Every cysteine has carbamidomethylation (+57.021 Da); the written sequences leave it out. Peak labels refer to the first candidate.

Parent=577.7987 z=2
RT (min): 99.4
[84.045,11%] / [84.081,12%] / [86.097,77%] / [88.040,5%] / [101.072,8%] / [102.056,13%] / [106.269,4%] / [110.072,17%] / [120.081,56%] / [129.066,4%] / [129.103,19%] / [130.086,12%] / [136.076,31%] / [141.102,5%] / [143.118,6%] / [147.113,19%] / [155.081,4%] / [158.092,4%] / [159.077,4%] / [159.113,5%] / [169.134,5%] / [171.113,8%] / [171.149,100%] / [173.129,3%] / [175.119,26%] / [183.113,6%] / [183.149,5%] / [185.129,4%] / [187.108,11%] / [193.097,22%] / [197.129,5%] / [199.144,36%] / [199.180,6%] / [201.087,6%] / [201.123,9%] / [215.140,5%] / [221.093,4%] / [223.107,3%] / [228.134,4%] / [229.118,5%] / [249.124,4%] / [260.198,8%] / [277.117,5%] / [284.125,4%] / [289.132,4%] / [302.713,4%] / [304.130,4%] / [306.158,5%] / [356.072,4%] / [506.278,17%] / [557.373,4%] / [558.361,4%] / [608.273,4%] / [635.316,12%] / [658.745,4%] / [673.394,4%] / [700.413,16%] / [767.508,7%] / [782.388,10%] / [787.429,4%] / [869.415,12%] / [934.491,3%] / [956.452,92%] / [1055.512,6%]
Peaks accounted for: y1 +R 175.12, y2 +M 306.16, y4 +SI 506.28, y5 +E 635.32, y6 +F 782.39, y7 +S 869.42, y8 +S 956.45, y9 +V 1055.51, b2 +VV 199.14, y1-NH3 158.09, y2-NH3 289.13, a2 171.15, int VS-CO 159.11, int SI-CO 173.13, int SI-H2O 183.11, int VS 187.11, int SI 201.12, int FE-CO 249.12, int FE 277.12, immonium E-H2O 84.05, immonium L/I 86.10, immonium E 102.06, immonium F 120.08
Candidate sequences:
1) VVSSFESIMR, very strong
Modifications: none | Molecular formula: C50H83N13O16S | Calculated mass: 1153.5801 Da | Error: +2.3 ppm | Bond coverage: 8 of 9 | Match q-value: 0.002 | Protein match: Oligomycin sensitivity conferral protein (atp-3, Q7JNG1) | Location: 139-148 | Protein's organism: Caenorhabditis elegans | Measured neutral mass: 1153.583 Da | Specificity: one end was not made by the enzyme | Order taken from the database: S7-I8

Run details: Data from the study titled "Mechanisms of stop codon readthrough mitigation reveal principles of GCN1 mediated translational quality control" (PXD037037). Species listed for the study: Caenorhabditis elegans and Homo sapiens. The peptides result from digestion with trypsin. The instrument was Q Exactive HF, and the fragmentation method was HCD.